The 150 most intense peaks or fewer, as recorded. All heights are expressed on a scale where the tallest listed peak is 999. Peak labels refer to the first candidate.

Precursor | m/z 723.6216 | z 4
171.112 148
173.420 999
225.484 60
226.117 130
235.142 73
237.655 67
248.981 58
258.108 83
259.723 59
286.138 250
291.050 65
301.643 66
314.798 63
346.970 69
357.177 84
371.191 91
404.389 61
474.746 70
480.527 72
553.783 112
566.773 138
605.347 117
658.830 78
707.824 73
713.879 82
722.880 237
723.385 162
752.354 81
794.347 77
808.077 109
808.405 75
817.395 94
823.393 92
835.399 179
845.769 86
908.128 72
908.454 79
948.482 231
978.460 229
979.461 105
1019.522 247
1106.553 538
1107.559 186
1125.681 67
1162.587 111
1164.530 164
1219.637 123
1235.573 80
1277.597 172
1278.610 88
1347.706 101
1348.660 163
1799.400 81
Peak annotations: y5 (605.347); y7 (835.399); y8 (948.482); y8^2 (474.746); y9 (1019.522); y10 (1106.553); y10^2 (553.783); y11 (1219.637); y13 (1347.706); y24^3 (808.077); y25^3 (845.769); b2 (171.112); b3 (286.138); b4 (357.177); y7-H2O (817.395); y14-H2O^2 (713.879); internal PGA (226.117); internal ADA (258.108); internal ADAL (371.191); y24^3 13C (808.405); y10 13C (1107.559)
Best hit: VADALANAAGHLDDLPGALSALS[Formyl]DLHAHK (40%)
Measured neutral mass: 2890.457 Da

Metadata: The origin of the sample is Mus musculus. The digesting enzyme was trypsin. The data come from Orbitrap Fusion.